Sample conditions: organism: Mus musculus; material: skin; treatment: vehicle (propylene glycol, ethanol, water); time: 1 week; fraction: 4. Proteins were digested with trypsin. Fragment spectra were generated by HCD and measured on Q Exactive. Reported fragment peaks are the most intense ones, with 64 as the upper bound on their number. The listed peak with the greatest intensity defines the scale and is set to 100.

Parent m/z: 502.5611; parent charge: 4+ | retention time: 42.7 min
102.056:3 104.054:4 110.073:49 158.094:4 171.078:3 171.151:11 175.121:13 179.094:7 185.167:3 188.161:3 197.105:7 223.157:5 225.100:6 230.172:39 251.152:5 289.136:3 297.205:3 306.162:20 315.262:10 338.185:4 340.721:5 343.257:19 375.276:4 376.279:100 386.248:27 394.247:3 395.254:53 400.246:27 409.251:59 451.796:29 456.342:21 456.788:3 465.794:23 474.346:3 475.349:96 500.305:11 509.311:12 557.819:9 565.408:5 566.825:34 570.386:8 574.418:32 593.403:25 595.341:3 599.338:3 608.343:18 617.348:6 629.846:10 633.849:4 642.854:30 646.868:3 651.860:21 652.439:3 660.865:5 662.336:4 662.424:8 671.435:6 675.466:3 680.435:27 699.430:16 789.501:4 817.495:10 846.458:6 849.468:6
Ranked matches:
#1 [TMT6plex]-ILHSHISDTSIVVK[TMT6plex] (near certain)
Modifications: a TMT 6/10/11-plex tag on the N-terminus and a TMT 6/10/11-plex tag on K14; Theoretical neutral mass: 2006.1930 Da; Mass error: +11.1 ppm; Intensity explained: 71%; Bond coverage: 13 of 13; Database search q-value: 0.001; Observed mass: 2006.215 Da
Fragment ions: {"376.28": "y1", "475.35": "y2", "409.25": "b5++", "110.07": "imm H", "230.17": "intact tag", "566.83": "b8++", "574.42": "y3", "400.25": "b5-H2O++", "680.44": "b4", "593.40": "b3", "465.79": "b6++", "456.34": "b2", "651.86": "b10-H2O++", "343.26": "b1", "608.34": "b9-H2O++", "509.31": "b7++", "500.31": "b7-H2O++", "817.50": "b5", "315.26": "a1", "557.82": "b8-H2O++", "662.42": "b4-H2O", "197.11": "int HS-CO", "225.10": "int HS", "617.35": "b9++", "660.87": "b10++", "223.16": "int LH-CO", "251.15": "int LH", "340.72": "b4++", "565.41": "a3", "338.19": "int LHS", "789.50": "a5", "297.21": "b3++", "652.44": "a4", "456.79": "b6-H2O++"}